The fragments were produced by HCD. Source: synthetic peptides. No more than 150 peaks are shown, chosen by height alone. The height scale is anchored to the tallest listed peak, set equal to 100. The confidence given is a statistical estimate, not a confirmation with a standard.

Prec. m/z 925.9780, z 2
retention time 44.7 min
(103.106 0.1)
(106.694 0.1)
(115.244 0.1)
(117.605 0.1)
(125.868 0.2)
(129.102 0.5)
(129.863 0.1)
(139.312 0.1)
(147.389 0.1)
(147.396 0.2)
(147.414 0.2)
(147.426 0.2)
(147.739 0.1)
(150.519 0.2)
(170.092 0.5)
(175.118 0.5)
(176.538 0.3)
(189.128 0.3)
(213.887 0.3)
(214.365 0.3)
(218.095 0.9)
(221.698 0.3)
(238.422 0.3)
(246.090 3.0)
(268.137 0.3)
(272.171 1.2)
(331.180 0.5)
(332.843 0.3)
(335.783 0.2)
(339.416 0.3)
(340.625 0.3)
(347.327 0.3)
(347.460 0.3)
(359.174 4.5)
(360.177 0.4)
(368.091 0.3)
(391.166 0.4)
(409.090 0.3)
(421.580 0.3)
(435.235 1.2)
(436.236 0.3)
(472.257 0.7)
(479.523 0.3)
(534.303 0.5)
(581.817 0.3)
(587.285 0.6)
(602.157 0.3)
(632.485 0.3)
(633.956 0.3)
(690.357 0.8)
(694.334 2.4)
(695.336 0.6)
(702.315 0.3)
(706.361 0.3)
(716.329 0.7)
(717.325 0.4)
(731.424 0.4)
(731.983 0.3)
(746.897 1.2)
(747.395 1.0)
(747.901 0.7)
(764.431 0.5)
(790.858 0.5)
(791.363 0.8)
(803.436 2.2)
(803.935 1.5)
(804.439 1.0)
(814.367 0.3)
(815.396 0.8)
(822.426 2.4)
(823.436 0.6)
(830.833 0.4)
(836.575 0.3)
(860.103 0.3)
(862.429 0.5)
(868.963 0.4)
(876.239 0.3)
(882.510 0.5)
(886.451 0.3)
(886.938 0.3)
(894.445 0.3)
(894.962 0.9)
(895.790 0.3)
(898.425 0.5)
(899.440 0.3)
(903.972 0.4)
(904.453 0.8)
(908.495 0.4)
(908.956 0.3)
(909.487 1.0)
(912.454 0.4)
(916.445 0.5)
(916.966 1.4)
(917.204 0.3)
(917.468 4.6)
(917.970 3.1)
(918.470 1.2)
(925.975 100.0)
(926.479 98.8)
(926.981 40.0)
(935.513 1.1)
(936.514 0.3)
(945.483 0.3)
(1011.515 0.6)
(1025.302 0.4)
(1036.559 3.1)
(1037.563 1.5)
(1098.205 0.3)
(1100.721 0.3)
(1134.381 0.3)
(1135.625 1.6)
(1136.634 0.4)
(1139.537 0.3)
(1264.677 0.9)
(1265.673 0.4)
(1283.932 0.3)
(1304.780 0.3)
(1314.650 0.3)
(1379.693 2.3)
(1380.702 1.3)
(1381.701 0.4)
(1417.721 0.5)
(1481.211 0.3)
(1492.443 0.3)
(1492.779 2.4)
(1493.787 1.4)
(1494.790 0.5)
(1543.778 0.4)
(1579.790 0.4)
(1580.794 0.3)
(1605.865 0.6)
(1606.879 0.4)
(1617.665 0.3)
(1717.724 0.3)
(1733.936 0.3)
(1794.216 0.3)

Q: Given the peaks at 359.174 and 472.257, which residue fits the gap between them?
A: The spacing comes out at 113.083. That corresponds to leucine or isoleucine (L/I), residue mass 113.084.

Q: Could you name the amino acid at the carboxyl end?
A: R (arginine).

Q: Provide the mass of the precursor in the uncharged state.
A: Taking the proton mass 1.00728 off the m/z and then multiplying by 2 gives 1849.941 Da.

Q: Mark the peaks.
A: 175.118 is y1, 218.095 is a2, 246.090 is b2, 272.171 is y2, 331.180 is a3, 359.174 is b3, 360.177 is b3 M+1, 435.235 is y3, 436.236 is y3 M+1, 472.257 is b4, 534.303 is y4, 587.285 is b5, 690.357 is y11++, 694.334 is y5, 695.336 is y5 M+1, 716.329 is b6, 746.897 is y12++, 747.395 is y12++ M+1, 747.901 is y12++ M+2, 803.436 is y13++, 803.935 is y13++ M+1, 804.439 is y13++ M+2, 815.396 is b7, 822.426 is y6, 823.436 is y6 M+1, 868.963 is y14++, 898.425 is b8-H2O, 916.445 is b8, 916.966 is prec-H2O++, 917.468 is prec-NH3++, 917.970 is prec-NH3++ M+1, 918.470 is prec-NH3++ M+2, 925.975 is prec++, 926.479 is prec++ M+1, 926.981 is prec++ M+2, 935.513 is y7, 936.514 is y7 M+1, 1011.515 is b9-H2O, 1036.559 is y8, 1037.563 is y8 M+1, 1135.625 is y9, 1136.634 is y9 M+1, 1264.677 is y10, 1265.673 is y10 M+1, 1379.693 is y11, 1380.702 is y11 M+1, 1381.701 is y11 M+2, 1492.779 is y12, 1493.787 is y12 M+1, 1494.790 is y12 M+2, 1579.790 is b13, 1580.794 is b13 M+1, 1605.865 is y13, 1606.879 is y13 M+1

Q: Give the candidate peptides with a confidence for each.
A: NMILDEVTLKC[Carbamidomethyl]VYPR (secure)